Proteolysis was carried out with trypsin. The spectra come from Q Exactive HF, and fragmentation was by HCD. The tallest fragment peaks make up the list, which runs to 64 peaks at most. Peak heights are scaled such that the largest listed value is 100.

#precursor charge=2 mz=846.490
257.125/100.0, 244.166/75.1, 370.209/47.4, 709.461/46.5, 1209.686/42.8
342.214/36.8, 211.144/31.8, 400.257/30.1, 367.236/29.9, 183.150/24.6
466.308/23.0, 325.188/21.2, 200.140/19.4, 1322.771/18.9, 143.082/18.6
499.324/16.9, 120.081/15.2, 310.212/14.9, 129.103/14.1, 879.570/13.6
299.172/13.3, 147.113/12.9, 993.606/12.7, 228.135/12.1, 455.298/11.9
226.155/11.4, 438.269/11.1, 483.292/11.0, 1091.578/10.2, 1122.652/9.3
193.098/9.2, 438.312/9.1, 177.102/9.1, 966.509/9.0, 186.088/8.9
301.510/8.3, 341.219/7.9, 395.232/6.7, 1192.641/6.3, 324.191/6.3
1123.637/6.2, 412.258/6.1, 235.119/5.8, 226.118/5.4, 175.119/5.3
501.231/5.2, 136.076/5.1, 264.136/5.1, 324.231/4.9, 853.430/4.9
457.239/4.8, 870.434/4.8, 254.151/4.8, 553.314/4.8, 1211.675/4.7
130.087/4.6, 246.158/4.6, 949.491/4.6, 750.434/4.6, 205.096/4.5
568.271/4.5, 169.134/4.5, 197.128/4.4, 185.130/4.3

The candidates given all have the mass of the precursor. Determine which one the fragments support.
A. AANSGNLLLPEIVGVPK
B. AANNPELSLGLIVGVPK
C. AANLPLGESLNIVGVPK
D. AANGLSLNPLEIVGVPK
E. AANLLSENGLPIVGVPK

Candidate E, AANLLSENGLPIVGVPK.

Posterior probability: 99%
Peaks accounted for: y1-H2O (129.103), y1-NH3 (130.087), b2 (143.082), y1 (147.113), internal VP-CO (169.134), internal LP-CO (183.150), internal AN (186.088), internal VP (197.128), internal NL-CO (200.140), internal LP (211.144), y2-H2O (226.155), internal NL (228.135), y2 (244.166), internal GVP (254.151), b3 (257.125), internal ANL (299.172), internal PIV (310.212), internal LPI (324.231), internal NLL (341.219), a4 (342.214), internal PIVG (367.236), b4 (370.209), y4 (400.257), internal ANLL (412.258), a5 (455.298), b5 (483.292), y5 (499.324), y11-NH3^2 (553.314), y7 (709.461), b9 (870.434), y9 (879.570), y10 (993.606), y11 (1122.652), y12 (1209.686), y13 (1322.771)